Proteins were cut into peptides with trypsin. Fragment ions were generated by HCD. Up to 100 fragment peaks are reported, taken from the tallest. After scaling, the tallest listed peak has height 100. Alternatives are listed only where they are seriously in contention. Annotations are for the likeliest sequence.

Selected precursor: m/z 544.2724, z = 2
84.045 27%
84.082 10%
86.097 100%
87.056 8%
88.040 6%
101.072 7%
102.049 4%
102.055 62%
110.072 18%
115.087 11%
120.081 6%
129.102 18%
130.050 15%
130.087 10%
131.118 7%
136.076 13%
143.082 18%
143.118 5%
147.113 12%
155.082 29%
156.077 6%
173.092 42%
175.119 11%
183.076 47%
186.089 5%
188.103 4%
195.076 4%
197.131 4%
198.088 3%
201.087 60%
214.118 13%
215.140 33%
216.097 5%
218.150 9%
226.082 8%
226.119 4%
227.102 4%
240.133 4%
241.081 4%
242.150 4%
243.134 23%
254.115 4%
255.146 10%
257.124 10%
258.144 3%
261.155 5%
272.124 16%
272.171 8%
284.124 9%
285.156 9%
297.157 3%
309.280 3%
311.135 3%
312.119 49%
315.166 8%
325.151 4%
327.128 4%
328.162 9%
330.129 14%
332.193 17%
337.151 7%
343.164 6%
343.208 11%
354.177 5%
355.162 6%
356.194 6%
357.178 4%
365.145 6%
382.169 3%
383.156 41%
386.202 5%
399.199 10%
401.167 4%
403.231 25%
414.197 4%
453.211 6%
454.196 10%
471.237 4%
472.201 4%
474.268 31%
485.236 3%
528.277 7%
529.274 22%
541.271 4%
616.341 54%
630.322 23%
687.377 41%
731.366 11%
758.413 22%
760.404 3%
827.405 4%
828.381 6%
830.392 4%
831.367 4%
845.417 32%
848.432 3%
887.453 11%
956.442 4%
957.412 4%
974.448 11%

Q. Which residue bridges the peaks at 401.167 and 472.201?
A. The peaks are 71.034 apart, matching alanine (A) with residue mass 71.037.

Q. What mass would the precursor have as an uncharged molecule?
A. 1086.530 Da; that is (m/z − 1.00728) times 2.

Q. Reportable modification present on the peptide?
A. Modifications to report: none.

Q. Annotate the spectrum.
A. 147.113 -> y1 | 218.150 -> y2 | 332.193 -> y3 | 403.231 -> y4 | 474.268 -> y5 | 616.341 -> y7 | 687.377 -> y8 | 758.413 -> y9 | 887.453 -> y10 | 201.087 -> b2 | 330.129 -> b3 | 401.167 -> b4 | 472.201 -> b5 | 129.102 -> y1-H2O | 130.087 -> y1-NH3 | 315.166 -> y3-NH3 | 386.202 -> y4-NH3 | 528.277 -> y6-NH3 | 471.237 -> y11-NH3^2 | 183.076 -> b2-H2O | 312.119 -> b3-H2O | 383.156 -> b4-H2O | 454.196 -> b5-H2O | 102.055 -> a1 | 173.092 -> a2 | 115.087 -> internal-AA-CO | 143.082 -> internal-AA | 186.089 -> internal-AN | 214.118 -> internal-AAA | 254.115 -> internal-AEA-H2O | 257.124 -> internal-AAN | 272.124 -> internal-AEA | 285.156 -> internal-AAAA | 328.162 -> internal-AAAN | 343.164 -> internal-AEAA | 84.045 -> immonium E-H2O | 84.082 -> immonium K-NH3 | 87.056 -> immonium N

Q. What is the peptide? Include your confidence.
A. EAEAAAAAANAK
Posterior probability: 99%

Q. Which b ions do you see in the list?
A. b2, b3, b4 and b5.